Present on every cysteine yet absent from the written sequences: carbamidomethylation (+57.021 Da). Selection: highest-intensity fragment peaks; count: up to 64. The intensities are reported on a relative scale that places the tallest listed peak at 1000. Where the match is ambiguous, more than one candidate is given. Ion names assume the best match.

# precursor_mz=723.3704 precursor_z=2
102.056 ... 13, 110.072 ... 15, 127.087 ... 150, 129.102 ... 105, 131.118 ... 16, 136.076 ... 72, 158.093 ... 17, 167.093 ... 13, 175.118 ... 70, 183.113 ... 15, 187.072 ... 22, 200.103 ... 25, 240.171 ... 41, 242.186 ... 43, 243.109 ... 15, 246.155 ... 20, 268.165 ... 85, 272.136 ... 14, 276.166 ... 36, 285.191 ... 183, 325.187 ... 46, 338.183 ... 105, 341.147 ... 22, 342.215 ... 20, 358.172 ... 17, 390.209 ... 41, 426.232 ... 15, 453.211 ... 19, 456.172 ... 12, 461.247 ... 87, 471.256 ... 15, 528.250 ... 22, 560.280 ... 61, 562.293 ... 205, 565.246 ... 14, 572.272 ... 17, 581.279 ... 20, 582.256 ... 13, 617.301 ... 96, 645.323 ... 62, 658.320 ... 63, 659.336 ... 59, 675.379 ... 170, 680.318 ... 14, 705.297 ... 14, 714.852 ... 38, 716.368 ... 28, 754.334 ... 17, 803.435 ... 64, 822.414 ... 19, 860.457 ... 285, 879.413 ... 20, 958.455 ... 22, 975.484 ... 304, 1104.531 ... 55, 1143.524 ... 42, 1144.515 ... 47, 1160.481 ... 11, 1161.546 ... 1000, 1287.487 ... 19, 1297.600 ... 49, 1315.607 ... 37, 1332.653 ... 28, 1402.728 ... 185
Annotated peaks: 102.06: imm. E; 158.09: y1-NH3+; 175.12: y1+; 187.07: internal-GE; 268.17: b2-NH3+; 276.17: y2+; 285.19: b2+; 325.19: b3-NH3+; 342.22: b3+; 358.17: internal-K[Carbamyl]GE; 390.21: y3+; 461.25: y4+; 471.26: b4+; 562.29: y5+; 572.27: y11-H2O++; 581.28: y11++; 658.32: y12-NH3++; 675.38: y6+; 714.85: precursor-NH3++; 754.33: b7-NH3+; 803.44: y7+; 860.46: y8+; 958.46: y9-NH3+; 975.48: y9+; 1104.53: y10+; 1144.52: y11-NH3+; 1161.55: y11+; 1332.65: y12+
Putative peptide: IK[Carbamyl]GEDGQLTANTR (confidence 0.90)
Chemical formula: C58H100N20O23
Calculated monoisotopic mass: 1444.7270 Da
Precursor mass error: -0.5 ppm
Matched intensity: 67%
Bonds covered: 12 of 12
Taxon: Pseudomonas aeruginosa
Measured neutral mass: 1444.726 Da
Order not fixed by the main ion series: none

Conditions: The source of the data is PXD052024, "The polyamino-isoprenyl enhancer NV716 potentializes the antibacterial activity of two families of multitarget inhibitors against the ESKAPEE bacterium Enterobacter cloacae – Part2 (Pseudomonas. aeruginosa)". Sampled organism(s): Pseudomonas aeruginosa BWHPSA046. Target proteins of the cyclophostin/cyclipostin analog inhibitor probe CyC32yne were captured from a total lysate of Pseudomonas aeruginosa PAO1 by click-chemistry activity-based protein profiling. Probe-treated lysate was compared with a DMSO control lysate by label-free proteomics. Conditions of this sample: strain: PAO1; material: total cell lysate; extract: streptavidin enrichment of desthiobiotin-clicked proteins. The digestion used trypsin. The peptides were measured on Q Exactive Plus. Fragment m/z values are singly charged equivalents where a charge could be assigned, and as recorded otherwise.